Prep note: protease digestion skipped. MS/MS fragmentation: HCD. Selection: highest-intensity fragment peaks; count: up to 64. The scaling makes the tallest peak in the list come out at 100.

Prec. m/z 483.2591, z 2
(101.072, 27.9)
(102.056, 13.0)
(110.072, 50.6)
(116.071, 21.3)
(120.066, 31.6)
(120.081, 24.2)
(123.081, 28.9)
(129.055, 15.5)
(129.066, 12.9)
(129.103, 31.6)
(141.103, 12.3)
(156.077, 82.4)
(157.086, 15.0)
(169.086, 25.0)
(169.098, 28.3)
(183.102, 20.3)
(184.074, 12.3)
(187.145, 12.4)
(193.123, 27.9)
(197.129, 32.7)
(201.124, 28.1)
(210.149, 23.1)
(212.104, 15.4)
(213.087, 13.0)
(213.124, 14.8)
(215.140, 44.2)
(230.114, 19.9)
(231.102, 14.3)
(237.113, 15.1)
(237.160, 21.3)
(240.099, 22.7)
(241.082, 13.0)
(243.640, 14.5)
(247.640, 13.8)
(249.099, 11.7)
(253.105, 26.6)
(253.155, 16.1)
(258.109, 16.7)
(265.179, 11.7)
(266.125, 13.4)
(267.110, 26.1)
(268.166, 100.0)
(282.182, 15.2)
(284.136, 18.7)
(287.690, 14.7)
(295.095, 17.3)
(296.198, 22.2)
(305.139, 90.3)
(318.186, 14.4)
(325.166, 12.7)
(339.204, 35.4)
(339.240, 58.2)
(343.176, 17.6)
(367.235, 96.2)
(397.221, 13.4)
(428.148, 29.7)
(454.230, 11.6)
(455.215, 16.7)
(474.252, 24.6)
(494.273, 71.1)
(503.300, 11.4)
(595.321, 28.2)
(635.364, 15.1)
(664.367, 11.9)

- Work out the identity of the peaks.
  y1+ at 156.077 | y4+ at 494.273 | imm. H at 110.072 | int(PLQ) at 339.204 | y5+ at 595.321 | a1+ at 101.072 | y2-NH3+ at 267.110 | prec-H2O++ at 474.252 | b2-H2O+ at 240.099 | a2+ at 230.114 | y2+ at 284.136 | b2+ at 258.109 | b4-NH3+ at 455.215 | y4++ at 247.640 | y3+ at 397.221 | y2-H2O+ at 266.125 | imm. E at 102.056 | b2-NH3+ at 241.082 | b6-H2O+ at 664.367 | b4-H2O+ at 454.230

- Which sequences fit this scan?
  QEITPLQH [very strong, 99%]

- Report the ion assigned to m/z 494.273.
  The peak at m/z 494.273 belongs to y4+, i.e. the last 4 residues (PLQH), charge 1+.

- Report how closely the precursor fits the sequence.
  The calculated m/z comes out at 483.2562, for an error of +6.1 ppm.